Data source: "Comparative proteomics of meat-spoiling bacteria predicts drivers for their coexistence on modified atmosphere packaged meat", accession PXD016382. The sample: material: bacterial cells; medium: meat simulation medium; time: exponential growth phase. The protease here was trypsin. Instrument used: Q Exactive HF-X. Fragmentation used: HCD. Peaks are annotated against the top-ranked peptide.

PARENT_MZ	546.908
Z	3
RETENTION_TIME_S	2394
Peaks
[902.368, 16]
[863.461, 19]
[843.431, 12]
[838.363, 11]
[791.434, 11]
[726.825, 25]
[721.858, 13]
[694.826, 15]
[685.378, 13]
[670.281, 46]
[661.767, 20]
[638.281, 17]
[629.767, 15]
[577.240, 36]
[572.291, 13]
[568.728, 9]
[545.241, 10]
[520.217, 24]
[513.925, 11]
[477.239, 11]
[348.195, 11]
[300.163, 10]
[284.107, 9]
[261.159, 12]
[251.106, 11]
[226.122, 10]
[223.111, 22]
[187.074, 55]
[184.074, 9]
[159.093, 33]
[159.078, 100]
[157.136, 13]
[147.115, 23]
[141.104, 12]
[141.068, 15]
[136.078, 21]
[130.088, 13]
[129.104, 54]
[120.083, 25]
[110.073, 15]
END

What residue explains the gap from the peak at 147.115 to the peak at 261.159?
gap=114.044; residue=asparagine (N); residue mass=114.043

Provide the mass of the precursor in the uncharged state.
Evaluating 3 × (m/z − 1.00728) gives 1637.702 Da.

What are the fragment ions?
147.115	y1 +K
261.159	y2 +N
348.195	y3 +S
477.239	y4 +E
902.368	y7 +YM[+15.9949]D
520.217	y8^2 +H
577.240	y9^2 +N
670.281	y10^2 +W
726.825	y11^2 +L
187.074	b2 +DA
129.104	y1-18
130.088	y1-17
838.363	y7-64
545.241	y9-64^2
568.728	y9-17^2
638.281	y10-64^2
661.767	y10-17^2
694.826	y11-64^2
159.078	a2
110.073	H immonium
136.078	Y immonium
159.093	W immonium

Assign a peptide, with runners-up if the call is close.
DALWNHYM[+15.9949]DESNK - 99%

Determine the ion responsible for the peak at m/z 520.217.
It is y8^2 at m/z 520.217: the last 8 residues (HYMDESNK), charge 2+.